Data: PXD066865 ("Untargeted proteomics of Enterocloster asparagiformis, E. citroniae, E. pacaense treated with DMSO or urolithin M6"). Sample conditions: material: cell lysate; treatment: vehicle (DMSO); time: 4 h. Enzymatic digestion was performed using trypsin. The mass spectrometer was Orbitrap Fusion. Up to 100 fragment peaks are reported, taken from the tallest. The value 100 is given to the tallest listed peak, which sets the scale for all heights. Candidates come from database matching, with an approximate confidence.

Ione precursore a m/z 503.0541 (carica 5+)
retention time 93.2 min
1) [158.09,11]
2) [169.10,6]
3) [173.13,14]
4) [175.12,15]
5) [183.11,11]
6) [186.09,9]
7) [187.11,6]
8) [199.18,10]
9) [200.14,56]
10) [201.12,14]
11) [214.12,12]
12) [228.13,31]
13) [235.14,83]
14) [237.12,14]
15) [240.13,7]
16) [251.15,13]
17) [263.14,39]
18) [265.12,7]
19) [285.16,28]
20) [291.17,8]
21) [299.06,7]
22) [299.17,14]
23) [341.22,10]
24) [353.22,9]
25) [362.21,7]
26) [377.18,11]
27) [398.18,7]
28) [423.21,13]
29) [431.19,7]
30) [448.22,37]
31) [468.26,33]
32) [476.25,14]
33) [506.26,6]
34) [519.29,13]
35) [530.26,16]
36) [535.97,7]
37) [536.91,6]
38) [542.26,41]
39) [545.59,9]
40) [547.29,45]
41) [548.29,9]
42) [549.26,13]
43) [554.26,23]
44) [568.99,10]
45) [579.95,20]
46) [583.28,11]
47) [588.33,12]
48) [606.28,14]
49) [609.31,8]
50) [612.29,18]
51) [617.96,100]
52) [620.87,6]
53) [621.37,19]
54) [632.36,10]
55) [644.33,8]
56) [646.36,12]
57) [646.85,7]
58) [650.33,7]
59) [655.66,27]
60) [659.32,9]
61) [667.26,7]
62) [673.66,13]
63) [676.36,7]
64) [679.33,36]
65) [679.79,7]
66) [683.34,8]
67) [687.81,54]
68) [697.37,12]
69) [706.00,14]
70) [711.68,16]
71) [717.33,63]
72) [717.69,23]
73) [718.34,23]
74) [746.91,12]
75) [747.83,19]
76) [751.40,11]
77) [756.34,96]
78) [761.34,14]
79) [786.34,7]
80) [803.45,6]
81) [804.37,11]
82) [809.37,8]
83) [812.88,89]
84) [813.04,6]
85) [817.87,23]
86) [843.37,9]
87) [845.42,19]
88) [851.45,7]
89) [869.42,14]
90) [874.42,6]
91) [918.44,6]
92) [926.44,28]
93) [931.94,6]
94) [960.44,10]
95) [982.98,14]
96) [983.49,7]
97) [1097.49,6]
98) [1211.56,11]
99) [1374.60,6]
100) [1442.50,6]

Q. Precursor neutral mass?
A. 2510.234 Da, calculated as (m/z − 1.00728) × 5.

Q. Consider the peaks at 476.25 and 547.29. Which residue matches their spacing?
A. Spacing 71.04 -> alanine (A), residue mass 71.04.

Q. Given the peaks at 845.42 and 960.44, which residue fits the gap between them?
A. Subtraction gives 115.02, which matches the residue mass of aspartate (D) (115.03).

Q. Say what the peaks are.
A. 175.12 (y1) | 554.26 (y4) | 717.33 (y5) | 845.42 (y6) | 423.21 (y6(2+)) | 960.44 (y7) | 1097.49 (y8) | 549.26 (y8(2+)) | 1211.56 (y9) | 606.28 (y9(2+)) | 1374.60 (y10) | 687.81 (y10(2+)) | 756.34 (y11(2+)) | 812.88 (y12(2+)) | 542.26 (y12(3+)) | 869.42 (y13(2+)) | 579.95 (y13(3+)) | 926.44 (y14(2+)) | 617.96 (y14(3+)) | 982.98 (y15(2+)) | 655.66 (y15(3+)) | 679.33 (y16(3+)) | 263.14 (b2) | 362.21 (b3) | 476.25 (b4) | 547.29 (b5) | 158.09 (y1-17) | 747.83 (y11-17(2+)) | 804.37 (y12-17(2+)) | 530.26 (b5-17) | 235.14 (a2) | 519.29 (a5) | 186.09 (internal-NA) | 200.14 (internal-LN-28) | 214.12 (internal-VN) | 228.13 (internal-LN) | 251.15 (internal-IH) | 285.16 (internal-VNA) | 299.17 (internal-NAL) | 341.22 (internal-LNI) | 377.18 (internal-YVN) | 448.22 (internal-YVNA)

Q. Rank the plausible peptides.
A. VYVNALNIIHYNHDKYSYER 0.99

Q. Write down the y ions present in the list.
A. y1, y4, y5, y6, y7, y8, y9, y10, y11, y12, y13, y14, y15 and y16.

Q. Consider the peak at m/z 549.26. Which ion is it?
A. At m/z 549.26: y8(2+), corresponding to the last 8 residues (HDKYSYER), charge 2+.